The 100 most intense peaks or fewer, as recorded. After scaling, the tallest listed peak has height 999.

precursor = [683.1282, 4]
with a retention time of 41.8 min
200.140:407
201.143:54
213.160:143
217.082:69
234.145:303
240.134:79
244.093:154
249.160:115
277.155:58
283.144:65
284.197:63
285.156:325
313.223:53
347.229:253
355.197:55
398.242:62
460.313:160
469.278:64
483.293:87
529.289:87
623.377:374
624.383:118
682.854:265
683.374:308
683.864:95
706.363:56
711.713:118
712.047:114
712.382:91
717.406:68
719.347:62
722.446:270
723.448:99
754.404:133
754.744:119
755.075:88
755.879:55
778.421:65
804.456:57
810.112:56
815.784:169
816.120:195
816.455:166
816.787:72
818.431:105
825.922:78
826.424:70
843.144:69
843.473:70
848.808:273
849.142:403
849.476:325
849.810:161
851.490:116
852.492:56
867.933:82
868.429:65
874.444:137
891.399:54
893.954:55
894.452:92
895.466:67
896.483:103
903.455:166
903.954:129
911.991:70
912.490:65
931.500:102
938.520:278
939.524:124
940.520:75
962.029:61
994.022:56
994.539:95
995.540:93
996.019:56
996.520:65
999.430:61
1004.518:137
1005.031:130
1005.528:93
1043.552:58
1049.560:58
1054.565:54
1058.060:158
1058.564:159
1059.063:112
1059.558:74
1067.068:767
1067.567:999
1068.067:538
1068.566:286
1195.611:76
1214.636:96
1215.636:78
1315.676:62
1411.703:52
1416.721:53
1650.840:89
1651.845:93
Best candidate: GQVLAKPGSIKPHTTFESEVYILSK [very strong, 99%]
Calculated monoisotopic mass: 2728.4800 Da
Precursor error: +1.4 ppm
Matched intensity: 76%
Order taken from the database: G1-Q2, P7-K11, P12-H13, F16-E17, S24-K25
Identified fragments:
m/z 1067.567: y19++ 13C
m/z 1067.068: y19++
m/z 1068.067: y19++ 13C2
m/z 200.140: int. AK
m/z 849.142: y23+++ 13C
m/z 623.377: y5+
m/z 285.156: b3+
m/z 849.476: y23+++ 13C2
m/z 234.145: y2+
m/z 1068.566: y19++ 13C3
m/z 938.520: y8+
m/z 848.808: y23+++
m/z 722.446: y6+
m/z 347.229: y3+
m/z 816.120: y22+++ 13C
m/z 815.784: y22+++
m/z 816.455: y22+++ 13C2
m/z 849.810: y23+++ 13C3
m/z 460.313: y4+
m/z 1058.564: y19-H2O++ 13C
m/z 1058.060: y19-H2O++
m/z 213.160: int. VL
m/z 1004.518: b19++
m/z 754.404: y20+++
m/z 1005.031: b19++ 13C
m/z 939.524: y8+ 13C
m/z 754.744: y20+++ 13C
m/z 624.383: y5+ 13C
m/z 711.713: y19+++
m/z 851.490: y7+
m/z 249.160: int. YI-CO
m/z 712.047: y19+++ 13C
m/z 1059.063: y19-H2O++ 13C2
m/z 896.483: b17++
m/z 931.500: b18-NH3++
m/z 723.448: y6+ 13C
m/z 1214.636: y10+
m/z 1651.845: y14+ 13C
m/z 1005.528: b19++ 13C2
m/z 712.382: y19+++ 13C2
m/z 1650.840: y14+
m/z 755.075: y20+++ 13C2
m/z 483.293: int. PGSIK
m/z 825.922: y14++
m/z 1215.636: y10+ 13C
m/z 940.520: y8+ 13C2
m/z 1059.558: y19-H2O++ 13C3
m/z 816.787: y22+++ 13C3
m/z 826.424: y14++ 13C
m/z 217.082: int. ES
m/z 996.520: b19-NH3++ 13C
m/z 469.278: b5+
m/z 284.197: int. VLA
m/z 398.242: b4+
m/z 1315.676: y11+
m/z 1049.560: y9-H2O+
m/z 277.155: int. YI
m/z 852.492: y7+ 13C
m/z 996.019: b19-NH3++
m/z 355.197: int. PGSI
m/z 201.143: int. AK 13C
m/z 1416.721: y12+
m/z 313.223: int. LAK

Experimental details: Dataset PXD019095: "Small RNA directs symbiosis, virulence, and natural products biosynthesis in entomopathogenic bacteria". This one is from Photorhabdus laumondii. The protease here was trypsin. Instrument for these spectra: Q Exactive.